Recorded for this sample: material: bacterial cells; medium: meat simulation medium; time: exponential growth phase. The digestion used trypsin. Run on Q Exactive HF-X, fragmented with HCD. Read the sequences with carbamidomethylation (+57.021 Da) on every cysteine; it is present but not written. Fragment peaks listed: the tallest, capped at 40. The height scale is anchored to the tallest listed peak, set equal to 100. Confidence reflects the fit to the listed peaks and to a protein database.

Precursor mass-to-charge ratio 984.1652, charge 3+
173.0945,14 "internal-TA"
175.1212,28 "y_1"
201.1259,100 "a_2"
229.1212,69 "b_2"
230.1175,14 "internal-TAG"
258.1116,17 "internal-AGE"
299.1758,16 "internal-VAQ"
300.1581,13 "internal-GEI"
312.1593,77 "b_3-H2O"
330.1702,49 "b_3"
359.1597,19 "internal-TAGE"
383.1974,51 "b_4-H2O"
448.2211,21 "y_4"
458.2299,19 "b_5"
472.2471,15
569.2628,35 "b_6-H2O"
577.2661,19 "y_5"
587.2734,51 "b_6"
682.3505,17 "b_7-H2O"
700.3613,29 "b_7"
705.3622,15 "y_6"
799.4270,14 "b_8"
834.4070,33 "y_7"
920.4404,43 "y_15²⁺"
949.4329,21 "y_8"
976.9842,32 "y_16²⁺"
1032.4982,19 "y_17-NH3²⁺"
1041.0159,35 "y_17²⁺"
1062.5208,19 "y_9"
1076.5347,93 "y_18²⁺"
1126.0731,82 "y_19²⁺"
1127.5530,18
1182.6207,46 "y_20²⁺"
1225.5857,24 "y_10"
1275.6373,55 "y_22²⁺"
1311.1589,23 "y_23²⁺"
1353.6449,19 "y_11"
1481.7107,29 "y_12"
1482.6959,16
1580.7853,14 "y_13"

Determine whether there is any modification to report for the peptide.
The answer is no.

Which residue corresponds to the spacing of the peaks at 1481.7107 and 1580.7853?
A gap of 99.0746 fits valine (V), residue mass 99.0684.

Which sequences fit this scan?
DLTAGEIVAQIMQVQQYLDEKETGDR
Est. probability: 0.99

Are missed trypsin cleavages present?
1, C-terminal to K21.

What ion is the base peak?
m/z 201.1259 = a_2; the first 2 residues (DL), charge 1+, minus CO.

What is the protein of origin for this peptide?
Probable dual-specificity RNA methyltransferase RlmN (rlmN, A0AAW9K3E4, Carnobacterium maltaromaticum), residues 129 to 154.

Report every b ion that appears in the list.
b2, b3, b5, b6, b7 and b8.